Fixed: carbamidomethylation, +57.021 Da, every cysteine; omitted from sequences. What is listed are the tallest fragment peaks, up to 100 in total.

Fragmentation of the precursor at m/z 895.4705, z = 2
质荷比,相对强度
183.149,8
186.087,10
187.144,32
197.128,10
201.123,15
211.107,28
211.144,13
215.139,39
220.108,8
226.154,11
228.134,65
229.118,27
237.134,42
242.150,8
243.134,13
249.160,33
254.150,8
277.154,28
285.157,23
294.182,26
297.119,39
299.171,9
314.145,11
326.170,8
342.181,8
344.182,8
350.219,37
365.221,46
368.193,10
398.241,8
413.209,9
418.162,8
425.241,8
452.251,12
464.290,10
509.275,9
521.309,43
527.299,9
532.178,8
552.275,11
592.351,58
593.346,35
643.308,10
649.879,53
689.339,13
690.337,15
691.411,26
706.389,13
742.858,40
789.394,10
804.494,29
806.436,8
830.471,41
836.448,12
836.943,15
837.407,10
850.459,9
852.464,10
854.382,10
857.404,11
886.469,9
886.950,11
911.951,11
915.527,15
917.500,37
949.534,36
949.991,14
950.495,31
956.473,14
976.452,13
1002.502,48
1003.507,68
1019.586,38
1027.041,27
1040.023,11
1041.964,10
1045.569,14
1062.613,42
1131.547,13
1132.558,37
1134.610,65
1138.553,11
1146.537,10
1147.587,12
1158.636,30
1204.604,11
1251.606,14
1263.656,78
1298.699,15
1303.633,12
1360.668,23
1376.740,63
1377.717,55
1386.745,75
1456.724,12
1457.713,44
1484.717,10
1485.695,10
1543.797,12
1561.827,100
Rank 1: VQGGALEDSQLVAGVAFK isolated at M+1
Posterior probability: 90%
Close rivals: none found
Monoisotopic mass: 1787.9418 Da | Bond coverage: 15 of 17 | Protein: T-complex protein 1 subunit eta (CCT7, Q99832) | Order not shown by the fragments: V1-Q2, F17-K18
Ion assignments: {"int(GGA)": 186.087, "b2-NH3": 211.107, "b2": 228.134, "int(GAL)": 242.150, "y2-NH3": 277.154, "b3": 285.157, "y2": 294.182, "int(GGAL)": 299.171, "int(QGGA)": 314.145, "b4": 342.181, "y3": 365.221, "b5": 413.209, "y4": 464.290, "b6-NH3": 509.275, "y5": 521.309, "y6": 592.351, "y7": 691.411, "y8": 804.494, "y17-H2O(2+)": 836.448, "y17-NH3(2+)": 836.943, "b9": 857.404, "prec-NH3(2+)": 886.469, "y9-NH3": 915.527, "y10": 1019.586, "y11": 1134.610, "b13-NH3": 1251.606, "y12": 1263.656, "y13": 1376.740, "y16-H2O": 1543.797, "y16": 1561.827}

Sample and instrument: Sample source (organism): Homo sapiens. Experimental condition: material: cell lysate tryptic digest; method: 1D RP UHPLC-MS/MS, 180 min gradient. Digested with trypsin. Fragmentation used: HCD.